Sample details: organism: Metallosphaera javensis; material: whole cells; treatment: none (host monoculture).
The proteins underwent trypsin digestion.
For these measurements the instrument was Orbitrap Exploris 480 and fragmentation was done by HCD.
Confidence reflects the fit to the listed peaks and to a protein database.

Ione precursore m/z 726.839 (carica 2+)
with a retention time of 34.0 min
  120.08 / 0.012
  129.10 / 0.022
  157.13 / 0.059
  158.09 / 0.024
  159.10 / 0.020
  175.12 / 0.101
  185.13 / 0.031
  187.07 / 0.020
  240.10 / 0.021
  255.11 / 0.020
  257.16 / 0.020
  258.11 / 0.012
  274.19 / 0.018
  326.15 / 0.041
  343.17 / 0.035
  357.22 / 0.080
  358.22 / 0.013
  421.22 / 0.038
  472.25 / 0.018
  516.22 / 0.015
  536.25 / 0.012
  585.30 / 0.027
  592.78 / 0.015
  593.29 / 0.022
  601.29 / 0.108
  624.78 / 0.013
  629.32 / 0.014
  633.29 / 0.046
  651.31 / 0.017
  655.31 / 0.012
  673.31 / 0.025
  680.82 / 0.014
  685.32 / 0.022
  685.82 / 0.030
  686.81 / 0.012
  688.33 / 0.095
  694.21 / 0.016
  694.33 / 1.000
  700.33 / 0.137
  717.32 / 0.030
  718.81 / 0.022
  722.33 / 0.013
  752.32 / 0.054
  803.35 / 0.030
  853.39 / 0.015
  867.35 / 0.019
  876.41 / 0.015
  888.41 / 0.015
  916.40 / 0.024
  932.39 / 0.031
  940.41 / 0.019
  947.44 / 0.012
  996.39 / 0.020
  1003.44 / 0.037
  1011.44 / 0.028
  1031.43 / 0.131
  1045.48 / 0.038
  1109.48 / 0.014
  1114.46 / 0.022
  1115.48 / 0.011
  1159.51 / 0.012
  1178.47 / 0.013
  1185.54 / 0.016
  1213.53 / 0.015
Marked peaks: y5 = 593.29 | y6 = 722.33 | y7 = 853.39 | y8 = 940.41 | y9 = 1011.44 | b2 = 185.13 | y1-H2O = 129.10 | y8-CH4SO = 876.41 | y9-CH4SO = 947.44 | b11-CH4SO = 1185.54 | a2 = 157.13
Putative peptide: AIEQASMELM(+15.99)EGK (probable)
PTMs: oxidation on M10 | Intensity explained: 9% | Bond coverage: 6 of 12 | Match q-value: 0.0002 | Observed mass: 1451.663 Da | Order taken from the database: A1-I2, E3-Q4, L9-K13